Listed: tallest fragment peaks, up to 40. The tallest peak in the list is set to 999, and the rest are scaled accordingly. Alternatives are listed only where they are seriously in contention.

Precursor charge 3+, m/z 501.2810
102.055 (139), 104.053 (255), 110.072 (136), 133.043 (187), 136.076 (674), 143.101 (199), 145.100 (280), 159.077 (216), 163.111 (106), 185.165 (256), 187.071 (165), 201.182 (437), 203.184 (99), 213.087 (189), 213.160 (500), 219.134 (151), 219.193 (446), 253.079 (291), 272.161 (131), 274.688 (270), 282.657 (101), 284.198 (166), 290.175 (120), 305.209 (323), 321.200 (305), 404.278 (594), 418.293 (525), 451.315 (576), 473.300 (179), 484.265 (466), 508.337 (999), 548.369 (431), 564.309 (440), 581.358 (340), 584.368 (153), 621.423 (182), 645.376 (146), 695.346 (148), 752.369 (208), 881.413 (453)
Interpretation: (+304.21)-VC(+57.02)MGELGK(+304.21) [very strong]
Modifications: an iTRAQ 8-plex tag on the N-terminus, carbamidomethylation on C2 and an iTRAQ 8-plex tag on K8; Mass error: -2.8 ppm; Share of listed intensity explained: 38%; Protein's organism: Penaeus vannamei; Neutral mass: 1500.821 Da; Order not shown by the fragments: none
Assignments: imm(E) at 102.055, imm(M) at 104.053, imm(C(cam)) at 133.043, whole tag at 305.209, b1 at 404.278, y1 at 451.315, y2 at 508.337, b2 at 564.309, y3 at 621.423, b3 at 695.346, b4 at 752.369, b5 at 881.413

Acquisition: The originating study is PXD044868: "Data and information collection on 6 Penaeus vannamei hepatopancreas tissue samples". The origin of the sample is Penaeus vannamei. Peptides were produced with trypsin as the protease. The mass spectrometer used for acquisition was Q Exactive HF.